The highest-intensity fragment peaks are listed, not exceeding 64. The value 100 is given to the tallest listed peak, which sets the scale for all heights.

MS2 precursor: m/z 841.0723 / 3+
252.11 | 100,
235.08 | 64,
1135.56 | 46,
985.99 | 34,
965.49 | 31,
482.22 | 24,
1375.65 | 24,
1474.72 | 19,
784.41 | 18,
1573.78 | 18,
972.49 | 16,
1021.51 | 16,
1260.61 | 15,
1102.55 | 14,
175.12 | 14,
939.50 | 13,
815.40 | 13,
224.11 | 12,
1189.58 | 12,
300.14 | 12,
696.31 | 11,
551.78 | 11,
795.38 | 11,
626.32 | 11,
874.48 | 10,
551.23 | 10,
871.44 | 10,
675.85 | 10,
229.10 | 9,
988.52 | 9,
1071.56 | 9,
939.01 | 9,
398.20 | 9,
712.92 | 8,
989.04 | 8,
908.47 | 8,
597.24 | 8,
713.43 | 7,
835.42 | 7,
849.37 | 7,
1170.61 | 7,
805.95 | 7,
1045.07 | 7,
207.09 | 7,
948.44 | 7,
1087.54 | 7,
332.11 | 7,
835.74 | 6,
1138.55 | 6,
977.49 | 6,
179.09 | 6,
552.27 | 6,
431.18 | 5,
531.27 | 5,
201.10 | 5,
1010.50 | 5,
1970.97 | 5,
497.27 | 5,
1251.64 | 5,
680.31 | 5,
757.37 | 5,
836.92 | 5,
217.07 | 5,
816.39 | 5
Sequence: NHPMAPSNVVVDASHGLVVDFC[+57.0215]R
Confidence: almost certain
Not ruled out: n/a
Calculated monoisotopic mass: 2520.2002 Da | Precursor mass error: -2.0 ppm | Explained intensity: 68% | Cleavages seen: 17 of 22 | Order not shown by the fragments: N1-H2, P3-M4, P6-N8, F21-C22
Explained peaks:
175.12: y1
201.10: int. PM-CO
224.11: a2
229.10: int. PM
235.08: b2-NH3
252.11: b2
300.14: int. PMA
398.20: int. PSNV
482.22: y3
497.27: int. PSNVV
551.23: b5
551.78: y9++
597.24: y4
696.31: y5
757.37: y21+++
795.38: y6
836.92: y15++
849.37: b8
908.47: y7
948.44: b9
965.49: y8
985.99: y18++
1021.51: y19++
1102.55: y9
1135.56: y21++
1189.58: y10
1260.61: y11
1375.65: y12
1474.72: y13
1573.78: y14
1970.97: y18

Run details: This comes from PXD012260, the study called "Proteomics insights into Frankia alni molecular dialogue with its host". Species sampled: Frankia alni ACN14a. Protein cleavage by trypsin. Data were collected on Q Exactive.